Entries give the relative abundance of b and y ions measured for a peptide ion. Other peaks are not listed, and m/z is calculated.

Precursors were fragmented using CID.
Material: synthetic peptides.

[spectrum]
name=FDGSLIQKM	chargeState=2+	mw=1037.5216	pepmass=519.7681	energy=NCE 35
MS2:
776.43 Th, 100 = y7
445.24 Th, 58 = b8++
278.15 Th, 50 = y2
263.10 Th, 48 = b2
406.21 Th, 48 = y3
761.38 Th, 48 = b7
889.48 Th, 40 = b8
388.72 Th, 32 = y7++
407.16 Th, 27 = b4
632.38 Th, 25 = y5
633.32 Th, 25 = b6
320.12 Th, 12 = b3
891.46 Th, 12 = y8
446.23 Th, 10 = y8++
260.15 Th, 8 = y4++
719.41 Th, 8 = y6
150.06 Th, 5 = y1
316.69 Th, 2 = y5++
520.24 Th, 2 = b5

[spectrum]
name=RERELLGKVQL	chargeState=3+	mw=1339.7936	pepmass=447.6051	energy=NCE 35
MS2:
442.25 Th, 100 = b3
491.79 Th, 90 = b8++
427.75 Th, 71 = b7++
605.36 Th, 52 = b10++
541.33 Th, 43 = b9++
286.15 Th, 24 = b2
399.24 Th, 14 = b6++
528.33 Th, 14 = y9++
221.63 Th, 10 = b3++
260.16 Th, 10 = y2
342.69 Th, 10 = b5++
544.35 Th, 10 = y5
359.23 Th, 5 = y3
657.43 Th, 5 = y6

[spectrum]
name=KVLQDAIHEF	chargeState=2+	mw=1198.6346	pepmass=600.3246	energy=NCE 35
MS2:
517.79 Th, 100 = b9++
453.26 Th, 47 = b8++
768.46 Th, 35 = b7
905.52 Th, 28 = b8
432.19 Th, 24 = y3
972.48 Th, 22 = y8
1071.55 Th, 13 = y9
584.34 Th, 11 = b5
616.31 Th, 10 = y5
731.34 Th, 9 = y6
859.39 Th, 5 = y7
545.27 Th, 4 = y4
655.38 Th, 4 = b6
295.13 Th, 3 = y2
341.25 Th, 3 = b3
228.17 Th, 2 = b2
469.31 Th, 2 = b4
486.74 Th, 2 = y8++

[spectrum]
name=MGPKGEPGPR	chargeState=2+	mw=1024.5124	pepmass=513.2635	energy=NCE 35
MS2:
426.25 Th, 100 = y4
600.28 Th, 68 = b6
419.23 Th, 51 = y8++
612.31 Th, 48 = y6
447.74 Th, 34 = y9++
414.22 Th, 5 = b4
740.40 Th, 5 = y7
286.12 Th, 4 = b3
370.71 Th, 4 = y7++
555.29 Th, 4 = y5
894.48 Th, 4 = y9
754.36 Th, 3 = b8
837.46 Th, 3 = y8
471.24 Th, 2 = b5
329.19 Th, 1 = y3

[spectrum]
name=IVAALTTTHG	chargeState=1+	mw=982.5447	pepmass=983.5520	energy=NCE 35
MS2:
908.52 Th, 100 = b9
771.46 Th, 10 = b8
516.24 Th, 7 = y5
700.36 Th, 5 = y7
468.32 Th, 4 = b5
629.33 Th, 4 = y6
415.19 Th, 3 = y4
569.37 Th, 3 = b6
355.23 Th, 1 = b4